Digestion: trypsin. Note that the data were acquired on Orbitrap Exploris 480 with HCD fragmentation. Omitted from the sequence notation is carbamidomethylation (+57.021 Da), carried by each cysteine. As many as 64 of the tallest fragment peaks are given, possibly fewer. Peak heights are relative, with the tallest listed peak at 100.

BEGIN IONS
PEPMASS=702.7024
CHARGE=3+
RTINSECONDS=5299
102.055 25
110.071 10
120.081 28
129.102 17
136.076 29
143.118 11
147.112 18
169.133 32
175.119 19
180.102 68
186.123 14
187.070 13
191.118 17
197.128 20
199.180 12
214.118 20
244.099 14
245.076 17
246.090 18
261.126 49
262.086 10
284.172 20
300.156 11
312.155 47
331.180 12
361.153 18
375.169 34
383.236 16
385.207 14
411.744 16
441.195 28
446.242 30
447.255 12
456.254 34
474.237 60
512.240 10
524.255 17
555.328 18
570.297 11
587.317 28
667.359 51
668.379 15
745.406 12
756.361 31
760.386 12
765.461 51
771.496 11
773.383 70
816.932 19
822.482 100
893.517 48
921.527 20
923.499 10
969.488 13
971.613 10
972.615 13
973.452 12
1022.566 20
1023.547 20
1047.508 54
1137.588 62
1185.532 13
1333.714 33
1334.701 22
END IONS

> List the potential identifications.
IM(ox)NVIGEPVDEAGPLVTAHK [very high]

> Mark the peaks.
102.055 imm. E
110.071 imm. H
129.102 y1-H2O+
147.112 y1+
186.123 int. NV-CO
187.070 int. GE
197.128 b2-CH4SO+
214.118 int. NV
245.076 int. DE
261.126 b2+
262.086 int. M(ox)N
284.172 y2+
300.156 int. IGE
312.155 int. PVD
361.153 int. M(ox)NV
375.169 b3+
383.236 y7++
411.744 y8++
441.195 int. EPVD
446.242 a4+
447.255 y9++
456.254 y4+
474.237 b4+
555.328 y5+
570.297 b5-NH3+
587.317 b5+
667.359 y13++
756.361 b7-NH3+
760.386 y15++
765.461 y7+
773.383 b7+
816.932 y16++
822.482 y8+
893.517 y9+
923.499 y18++
969.488 b9+
1022.566 y10+
1137.588 y11+
1333.714 y13+